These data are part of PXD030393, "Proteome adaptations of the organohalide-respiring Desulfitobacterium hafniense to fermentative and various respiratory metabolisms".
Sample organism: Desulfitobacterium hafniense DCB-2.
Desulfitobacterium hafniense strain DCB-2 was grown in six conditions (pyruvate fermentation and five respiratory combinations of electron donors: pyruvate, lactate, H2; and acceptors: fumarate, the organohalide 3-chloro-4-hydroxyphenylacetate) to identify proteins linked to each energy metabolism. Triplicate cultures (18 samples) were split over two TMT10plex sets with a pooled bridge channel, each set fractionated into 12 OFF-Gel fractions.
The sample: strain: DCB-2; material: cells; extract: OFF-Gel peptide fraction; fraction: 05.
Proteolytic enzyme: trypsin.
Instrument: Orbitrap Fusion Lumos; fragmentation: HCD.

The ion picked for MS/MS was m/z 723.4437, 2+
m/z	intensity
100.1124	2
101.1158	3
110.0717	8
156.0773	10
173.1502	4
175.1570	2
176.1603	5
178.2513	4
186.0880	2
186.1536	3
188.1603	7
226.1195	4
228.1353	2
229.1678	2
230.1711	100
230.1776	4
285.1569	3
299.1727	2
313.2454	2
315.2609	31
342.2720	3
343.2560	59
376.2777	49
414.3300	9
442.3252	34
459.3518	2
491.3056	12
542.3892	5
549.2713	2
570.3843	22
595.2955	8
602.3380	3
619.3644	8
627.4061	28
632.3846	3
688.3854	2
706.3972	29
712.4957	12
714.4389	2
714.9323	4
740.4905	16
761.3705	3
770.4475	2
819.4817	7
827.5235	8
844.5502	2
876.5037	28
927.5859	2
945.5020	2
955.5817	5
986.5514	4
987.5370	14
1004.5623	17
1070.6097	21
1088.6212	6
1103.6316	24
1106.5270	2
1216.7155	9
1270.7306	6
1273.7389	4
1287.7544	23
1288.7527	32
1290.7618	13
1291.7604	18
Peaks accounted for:
376.28 y1 +K(tmt)
491.31 y2 +D
619.36 y3 +Q
706.40 y4 +S
819.48 y5 +I
876.50 y6 +G
1004.56 y7 +Q
1103.63 y8 +V
343.26 b1 +(tmt)-L
442.33 b2 +V
570.38 b3 +Q
627.41 b4 +G
740.49 b5 +I
827.52 b6 +S
955.58 b7 +Q
1070.61 b8 +D
602.34 y3-NH3
688.39 y4-H2O
986.55 y7-H2O
987.54 y7-NH3
315.26 a1
414.33 a2
542.39 a3
712.50 a5
927.59 a7
714.44 precursor-H2O^2
714.93 precursor-NH3^2
186.09 QG internal
228.14 VQ internal
285.16 VQG internal
299.17 QGI internal
230.17 intact tag
Peptide call: (tmt)-LVQGISQDK(tmt)
Reliability: 99%
Formula: C58[13C]8H114N14[15N]2O19; Monoisotopic mass: 1444.8655 Da; Explained intensity: 74%; Bonds covered: 8 of 8; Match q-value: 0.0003; Protein match: Nucleotide-binding protein Dhaf_3127 (Dhaf_3127, B8G089); Observed mass: 1444.873 Da; Order not shown by the fragments: none